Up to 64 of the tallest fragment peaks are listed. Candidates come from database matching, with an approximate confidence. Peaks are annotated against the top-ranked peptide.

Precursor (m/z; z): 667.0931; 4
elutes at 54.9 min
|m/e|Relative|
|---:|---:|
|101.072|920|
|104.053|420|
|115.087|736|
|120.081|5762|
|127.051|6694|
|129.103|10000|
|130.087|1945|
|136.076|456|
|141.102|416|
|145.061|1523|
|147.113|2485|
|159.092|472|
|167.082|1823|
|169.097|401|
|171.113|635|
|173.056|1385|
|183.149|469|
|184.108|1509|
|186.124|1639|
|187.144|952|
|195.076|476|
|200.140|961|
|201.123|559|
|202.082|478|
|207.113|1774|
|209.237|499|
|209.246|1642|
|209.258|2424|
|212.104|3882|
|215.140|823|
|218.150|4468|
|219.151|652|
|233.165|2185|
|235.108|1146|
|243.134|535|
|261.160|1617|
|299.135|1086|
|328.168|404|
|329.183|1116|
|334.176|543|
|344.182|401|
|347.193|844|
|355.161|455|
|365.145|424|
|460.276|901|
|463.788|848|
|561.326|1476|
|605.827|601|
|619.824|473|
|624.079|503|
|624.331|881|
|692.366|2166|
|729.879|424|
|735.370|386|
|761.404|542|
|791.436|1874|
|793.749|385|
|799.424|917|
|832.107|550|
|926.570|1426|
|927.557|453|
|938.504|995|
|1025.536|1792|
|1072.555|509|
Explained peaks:
147.11 y1 +K
218.15 y2 +A
347.19 y3 +E
460.28 y4 +L
561.33 y5 +T
692.37 y6 +M
791.44 y7 +V
938.50 y8 +F
1025.54 y9 +S
605.83 y11^2 +GK
735.37 y14^2 +GSD
761.40 y21^3
799.42 y22^3 +N
624.08 y23^4 +P
173.06 b2 +GD
129.10 y1-18
130.09 y1-17
200.14 y2-18
201.12 y2-17
329.18 y3-18
145.06 a2
299.14 int. PNS
334.18 int. SFV
344.18 int. TLE
104.05 imm. M
120.08 imm. F
624.33 y23^4 iso1
Peptide candidates:
* GDPNSTIIRELGSDGKSFVMTLEAK [confident, 99%]
Precursor error: +0.2 ppm | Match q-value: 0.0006

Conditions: Taxon: Macrostomum lignano. Conditions of this sample: strain: DV1. Proteins were proteolysed with trypsin. Instrument: Q Exactive, HCD.